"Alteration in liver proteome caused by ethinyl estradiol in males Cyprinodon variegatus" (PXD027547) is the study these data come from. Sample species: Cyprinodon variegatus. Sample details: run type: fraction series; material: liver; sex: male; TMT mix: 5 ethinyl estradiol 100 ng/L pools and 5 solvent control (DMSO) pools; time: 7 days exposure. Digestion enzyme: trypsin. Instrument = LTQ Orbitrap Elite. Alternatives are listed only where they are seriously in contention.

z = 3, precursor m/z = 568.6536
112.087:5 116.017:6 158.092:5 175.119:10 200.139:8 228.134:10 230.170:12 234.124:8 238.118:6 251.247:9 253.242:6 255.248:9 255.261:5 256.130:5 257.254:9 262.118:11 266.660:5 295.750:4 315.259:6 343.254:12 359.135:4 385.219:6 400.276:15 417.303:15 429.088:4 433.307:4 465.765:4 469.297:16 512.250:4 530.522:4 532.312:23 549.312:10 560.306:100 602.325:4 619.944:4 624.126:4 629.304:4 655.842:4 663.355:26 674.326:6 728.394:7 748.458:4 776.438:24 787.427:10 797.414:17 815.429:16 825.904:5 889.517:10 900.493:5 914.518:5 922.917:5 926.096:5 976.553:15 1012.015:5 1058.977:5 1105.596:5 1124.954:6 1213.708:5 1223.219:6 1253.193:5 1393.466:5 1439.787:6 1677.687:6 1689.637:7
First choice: (tmt)-LGC(cam)PASLLNFNIR
ID confidence: 0.99
Modifications: a TMT 6/10/11-plex tag on the N-terminus and carbamidomethylation on C3; Chemical formula: C73[13C]4H127N20[15N]O20S; Explained intensity: 63%; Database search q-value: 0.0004; Organism: Cyprinodon variegatus
Matched peaks:
112.087 5 immonium R-NH3
116.017 6 ?
158.092 5 y1-NH3
175.119 10 y1
200.139 8 internal LN-CO
228.134 10 internal LN
230.170 12 whole tag
234.124 8 internal NF-CO
238.118 6 internal PAS-H2O
251.247 9 ?
253.242 6 ?
255.248 9 ?
255.261 5 ?
256.130 5 internal PAS
257.254 9 ?
262.118 11 internal NF
266.660 5 ?
295.750 4 ?
315.259 6 a1
343.254 12 b1
359.135 4 ?
385.219 6 y3-NH3
400.276 15 b2
417.303 15 ?
429.088 4 ?
433.307 4 ?
465.765 4 ?
469.297 16 ?
512.250 4 ?
530.522 4 ?
532.312 23 a3
549.312 10 y4
560.306 100 b3
602.325 4 ?
619.944 4 ?
624.126 4 ?
629.304 4 ?
655.842 4 ?
663.355 26 y5
674.326 6 ?
728.394 7 b5
748.458 4 ?
776.438 24 y6
787.427 10 a6
797.414 17 b6-H2O
815.429 16 b6
825.904 5 ?
889.517 10 y7
900.493 5 ?
914.518 5 ?
922.917 5 ?
926.096 5 ?
976.553 15 y8
1012.015 5 ?
1058.977 5 ?
1105.596 5 ?
1124.954 6 ?
1213.708 5 ?
1223.219 6 ?
1253.193 5 ?
1393.466 5 ?
1439.787 6 ?
1677.687 6 ?
1689.637 7 ?